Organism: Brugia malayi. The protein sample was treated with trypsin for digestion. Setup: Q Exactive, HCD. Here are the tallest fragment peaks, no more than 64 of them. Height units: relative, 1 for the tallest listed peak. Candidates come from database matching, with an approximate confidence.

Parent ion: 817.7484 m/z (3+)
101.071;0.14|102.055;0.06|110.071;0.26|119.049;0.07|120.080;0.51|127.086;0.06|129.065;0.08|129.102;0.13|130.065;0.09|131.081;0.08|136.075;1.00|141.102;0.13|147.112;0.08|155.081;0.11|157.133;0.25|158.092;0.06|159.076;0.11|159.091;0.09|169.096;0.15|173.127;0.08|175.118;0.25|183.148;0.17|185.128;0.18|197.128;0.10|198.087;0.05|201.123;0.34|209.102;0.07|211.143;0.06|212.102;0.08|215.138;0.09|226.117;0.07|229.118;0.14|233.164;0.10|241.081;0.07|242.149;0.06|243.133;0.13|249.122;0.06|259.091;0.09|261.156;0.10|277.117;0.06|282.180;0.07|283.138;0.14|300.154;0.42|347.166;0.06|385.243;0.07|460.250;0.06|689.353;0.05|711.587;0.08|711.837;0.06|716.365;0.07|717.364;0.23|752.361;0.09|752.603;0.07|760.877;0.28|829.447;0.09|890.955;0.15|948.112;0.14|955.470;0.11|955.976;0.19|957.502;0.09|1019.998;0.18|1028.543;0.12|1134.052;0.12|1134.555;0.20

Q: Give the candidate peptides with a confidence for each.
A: LADLEEFISGPNHAQIQQIGDR
Match probability: 99%
Other candidates: none in contention

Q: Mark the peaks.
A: imm(F) = 120.080 | b3 = 300.154 | int IS = 201.123 | y14++ = 760.877 | imm(H) = 110.071 | a2 = 157.133 | y1 = 175.118 | y13++ = 717.364 | y20++ 13C = 1134.555 | y17++ 13C = 955.976 | b2 = 185.128 | y18++ = 1019.998 | y16++ = 890.955 | int DL = 229.118 | imm(Q) = 101.071 | int LE = 243.133 | y9 = 1028.543 | y20++ = 1134.052 | y17++ = 955.470 | int GP = 155.081 | int FI = 261.156 | int FI-CO = 233.164 | int EE = 259.091 | y8 = 957.502 | y7 = 829.447 | int LE-CO = 215.138 | y14-NH3++ = 752.361 | int IS-CO = 173.127 | int PN = 212.102 | y6 = 716.365 | int EE-H2O = 241.081 | int HA = 209.102 | int EF-CO = 249.122 | y1-NH3 = 158.092 | y4 = 460.250 | int GP-CO = 127.086 | int QI = 242.149 | y3 = 347.166 | imm(E) = 102.055 | int EF = 277.117